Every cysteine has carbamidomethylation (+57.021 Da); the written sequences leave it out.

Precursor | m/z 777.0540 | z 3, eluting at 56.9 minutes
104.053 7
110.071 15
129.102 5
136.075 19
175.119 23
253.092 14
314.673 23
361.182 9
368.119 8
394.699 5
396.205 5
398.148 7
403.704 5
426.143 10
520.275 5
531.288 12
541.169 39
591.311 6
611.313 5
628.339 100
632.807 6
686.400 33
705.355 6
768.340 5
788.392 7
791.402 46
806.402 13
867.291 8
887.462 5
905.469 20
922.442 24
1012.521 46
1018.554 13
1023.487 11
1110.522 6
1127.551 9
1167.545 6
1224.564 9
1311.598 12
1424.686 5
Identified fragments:
y1 +R: 175.119
y3 +AD: 361.182
y5 +GI: 531.288
y6 +P: 628.339
y6²⁺: 314.673
y7 +Y: 791.402
y7²⁺: 396.205
y8 +M: 922.442
y9 +T: 1023.487
y10 +S: 1110.522
y11 +G: 1167.545
y12 +G: 1224.564
y13 +S: 1311.598
y14 +L: 1424.686
b4: 520.275
b5 +A: 591.311
b6 +N: 705.355
b7 +T: 806.402
b7²⁺: 403.704
b8 +V: 905.469
b9 +L: 1018.554
y6-NH3: 611.313
b7-H2O: 788.392
b7-H2O²⁺: 394.699
b8-H2O: 887.462
imm. M: 104.053
imm. Y: 136.075
Matches:
1. KDLYANTVLSGGSTMYPGIADR, probability 99%
Elemental formula: C101H161N27O34S
Mass error: -0.8 ppm
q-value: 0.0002
Measured neutral mass: 2328.140 Da
Order taken from the database: K1-Y4, G18-I19, A20-D21

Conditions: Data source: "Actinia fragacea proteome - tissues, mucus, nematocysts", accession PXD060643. Sample origin: Actinia fragacea. Conditions of this sample: material: nematocysts; extract: SDT buffer protein extract, trypsin digest. The peptides result from digestion with trypsin. The experiment used Q Exactive HF as its mass spectrometer.